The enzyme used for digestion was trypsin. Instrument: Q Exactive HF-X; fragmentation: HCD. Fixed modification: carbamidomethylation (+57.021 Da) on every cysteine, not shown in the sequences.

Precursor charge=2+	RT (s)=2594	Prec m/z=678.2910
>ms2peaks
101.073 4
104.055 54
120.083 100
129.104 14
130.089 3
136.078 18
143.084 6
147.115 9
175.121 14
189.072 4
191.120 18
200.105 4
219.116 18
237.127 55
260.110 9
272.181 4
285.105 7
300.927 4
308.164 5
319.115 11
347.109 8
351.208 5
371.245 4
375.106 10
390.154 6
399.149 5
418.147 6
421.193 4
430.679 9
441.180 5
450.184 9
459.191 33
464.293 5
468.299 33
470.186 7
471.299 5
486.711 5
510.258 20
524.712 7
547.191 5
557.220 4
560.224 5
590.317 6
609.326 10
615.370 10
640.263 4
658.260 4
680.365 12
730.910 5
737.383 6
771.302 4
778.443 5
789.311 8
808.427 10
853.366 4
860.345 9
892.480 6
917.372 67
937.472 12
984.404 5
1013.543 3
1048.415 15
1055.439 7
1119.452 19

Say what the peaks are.
y2 at 237.127; y3 at 308.164; b2 at 285.105; b3 at 399.149; b4 at 470.186; b5 at 557.220; b7 at 789.311; b8 at 860.345; b8^2 at 430.679; b9 at 917.372; b9^2 at 459.191; b10 at 1048.415; b10^2 at 524.712; b11 at 1119.452; b11^2 at 560.224; y2-18 at 219.116; y4-18 at 421.193; b6-18 at 640.263; b7-18 at 771.302; b9-18^2 at 450.184; int(GM) at 189.072; int(MAG) at 260.110; immonium M at 104.055; immonium F at 120.083

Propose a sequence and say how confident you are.
M(+15.99)HNASTMAGMAFA
ID confidence: 0.95
Other possibilities: MH(+15.99)NASTMAGMAFA (0.05)

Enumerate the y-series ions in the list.
y2 and y3.